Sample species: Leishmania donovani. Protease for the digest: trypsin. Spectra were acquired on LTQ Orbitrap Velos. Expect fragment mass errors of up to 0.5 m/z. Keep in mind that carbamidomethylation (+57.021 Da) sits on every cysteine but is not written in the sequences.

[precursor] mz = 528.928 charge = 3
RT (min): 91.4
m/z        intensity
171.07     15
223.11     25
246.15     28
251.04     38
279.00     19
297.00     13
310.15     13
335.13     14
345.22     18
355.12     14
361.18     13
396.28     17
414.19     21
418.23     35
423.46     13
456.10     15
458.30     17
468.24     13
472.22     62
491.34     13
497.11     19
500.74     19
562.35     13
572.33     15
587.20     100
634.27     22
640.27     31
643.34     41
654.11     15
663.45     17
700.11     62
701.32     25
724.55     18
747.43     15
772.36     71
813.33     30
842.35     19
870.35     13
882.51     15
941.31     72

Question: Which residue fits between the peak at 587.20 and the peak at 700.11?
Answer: The spacing comes out at 112.91. That corresponds to leucine or isoleucine (L/I), residue mass 113.08.

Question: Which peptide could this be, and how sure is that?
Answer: HLTYQELIDHCR
Posterior probability: 99%
Next best: none found

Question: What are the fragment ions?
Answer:
m/z 223.11: a2
m/z 251.04: b2
m/z 335.13: y2
m/z 472.22: y3
m/z 587.20: y4
m/z 643.34: b5
m/z 700.11: y5
m/z 724.55: y11++
m/z 772.36: b6
m/z 813.33: y6